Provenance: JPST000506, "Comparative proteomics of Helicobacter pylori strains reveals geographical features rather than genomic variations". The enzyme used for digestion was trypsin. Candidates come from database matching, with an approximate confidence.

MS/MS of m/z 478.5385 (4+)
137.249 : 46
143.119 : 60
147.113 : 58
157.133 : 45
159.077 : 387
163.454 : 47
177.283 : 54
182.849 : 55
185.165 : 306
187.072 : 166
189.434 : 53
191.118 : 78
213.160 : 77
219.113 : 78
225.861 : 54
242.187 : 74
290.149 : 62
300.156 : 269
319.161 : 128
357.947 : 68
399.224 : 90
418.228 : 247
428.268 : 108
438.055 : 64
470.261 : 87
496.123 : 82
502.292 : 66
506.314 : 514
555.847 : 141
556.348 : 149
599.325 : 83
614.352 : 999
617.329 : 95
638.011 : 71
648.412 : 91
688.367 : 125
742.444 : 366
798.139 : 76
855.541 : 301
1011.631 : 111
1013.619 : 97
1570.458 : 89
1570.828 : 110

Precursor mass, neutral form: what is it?
1910.125 Da, where the mass equals 4 times (m/z − 1.00728).

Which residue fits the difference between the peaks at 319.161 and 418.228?
The step is 99.067; valine (V) has residue mass 99.068 and matches it.

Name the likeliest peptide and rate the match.
DALVAFALVGVLKPVVGDK
Reliability: confident, 99%

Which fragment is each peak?
y1 at 147.113 | a2 at 159.077 | internal LV-CO at 185.165 | b2 at 187.072 | internal AF-CO at 191.118 | internal LV at 213.160 | internal AF at 219.113 | internal LK at 242.187 | internal AFA at 290.149 | b3 at 300.156 | y3 at 319.161 | b4 at 399.224 | y4 at 418.228 | y8++ at 428.268 | b5 at 470.261 | y10++ at 506.314 | y11++ at 555.847 | y11++ iso1 at 556.348 | b6-H2O at 599.325 | y6 at 614.352 | b6 at 617.329 | b7 at 688.367 | y7 at 742.444

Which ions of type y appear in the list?
y1, y3, y4, y6, y7, y8, y10 and y11.

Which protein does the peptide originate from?
D-3-phosphoglycerate dehydrogenase (F7218_05910, A0A1Q9G2Z5, Helicobacter pylori), residues 362 to 380; number of other genes with the same peptide: 4.